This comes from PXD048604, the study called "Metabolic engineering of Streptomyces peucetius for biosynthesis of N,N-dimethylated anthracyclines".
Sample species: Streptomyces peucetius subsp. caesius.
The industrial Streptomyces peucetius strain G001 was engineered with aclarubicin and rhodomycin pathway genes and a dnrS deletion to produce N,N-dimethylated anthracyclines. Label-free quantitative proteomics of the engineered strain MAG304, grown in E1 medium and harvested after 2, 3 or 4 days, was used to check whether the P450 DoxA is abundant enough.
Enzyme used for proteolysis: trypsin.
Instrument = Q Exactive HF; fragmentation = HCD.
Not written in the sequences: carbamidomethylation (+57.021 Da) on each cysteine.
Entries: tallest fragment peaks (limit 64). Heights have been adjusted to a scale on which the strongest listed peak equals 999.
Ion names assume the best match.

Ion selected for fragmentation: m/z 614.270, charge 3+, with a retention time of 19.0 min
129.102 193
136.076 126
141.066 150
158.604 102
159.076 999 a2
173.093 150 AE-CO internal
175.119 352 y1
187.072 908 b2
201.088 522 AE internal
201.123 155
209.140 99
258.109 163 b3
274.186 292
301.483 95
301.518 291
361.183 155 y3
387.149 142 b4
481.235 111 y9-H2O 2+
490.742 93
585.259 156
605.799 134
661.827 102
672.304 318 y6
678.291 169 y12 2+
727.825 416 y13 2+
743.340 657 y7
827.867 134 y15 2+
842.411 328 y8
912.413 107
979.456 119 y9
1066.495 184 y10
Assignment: DAAEVECSHVASSHGER
Certainty: 99%
Not ruled out: none
Mods: only the fixed ones | Formula: C72H113N25O30S | Theoretical neutral mass: 1839.7806 Da | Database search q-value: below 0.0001 | Residues whose order the peaks leave open: D1-A2, E6-C7, S12-H14, G15-E16